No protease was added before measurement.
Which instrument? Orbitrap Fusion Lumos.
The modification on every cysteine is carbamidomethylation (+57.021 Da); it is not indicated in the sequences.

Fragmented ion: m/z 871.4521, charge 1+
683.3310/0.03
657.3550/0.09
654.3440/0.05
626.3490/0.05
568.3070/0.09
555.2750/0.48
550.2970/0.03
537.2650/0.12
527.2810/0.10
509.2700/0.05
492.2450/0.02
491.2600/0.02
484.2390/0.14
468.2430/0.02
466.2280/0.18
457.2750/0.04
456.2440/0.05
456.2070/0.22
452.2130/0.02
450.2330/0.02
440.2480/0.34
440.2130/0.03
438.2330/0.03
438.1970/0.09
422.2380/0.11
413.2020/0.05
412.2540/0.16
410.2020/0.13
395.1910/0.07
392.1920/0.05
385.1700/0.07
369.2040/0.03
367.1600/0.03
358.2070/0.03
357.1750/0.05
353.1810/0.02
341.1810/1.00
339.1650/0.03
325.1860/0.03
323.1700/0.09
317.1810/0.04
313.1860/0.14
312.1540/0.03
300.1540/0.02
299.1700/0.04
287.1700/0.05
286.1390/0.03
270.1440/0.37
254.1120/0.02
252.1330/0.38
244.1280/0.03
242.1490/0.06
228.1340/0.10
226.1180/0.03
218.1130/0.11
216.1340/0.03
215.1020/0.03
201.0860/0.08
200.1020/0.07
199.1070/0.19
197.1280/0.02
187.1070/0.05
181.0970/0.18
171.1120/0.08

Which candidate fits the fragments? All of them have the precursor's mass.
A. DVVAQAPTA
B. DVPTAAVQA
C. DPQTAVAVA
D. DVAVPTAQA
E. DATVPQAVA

Selected: B, DVPTAAVQA.

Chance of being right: 99%
Annotation: 341.18 internal PTAA, 555.28 b6, 252.13 internal PTA-H2O, 270.14 internal PTA, 440.25 internal PTAAV, 466.23 b5-H2O, 484.24 b5, 537.27 b6-H2O, 218.11 y2, 527.28 a6, 657.36 y7, 568.31 internal PTAAVQ, 395.19 b4-H2O, 200.10 y2-H2O, 242.15 internal AAV, 187.11 a2, 456.24 a5, 654.34 b7, 626.35 a7, 413.20 b4, 317.18 y3, 299.17 y3-H2O, 215.10 b2, 244.13 internal TAA, 312.15 b3, 226.12 internal TAA-H2O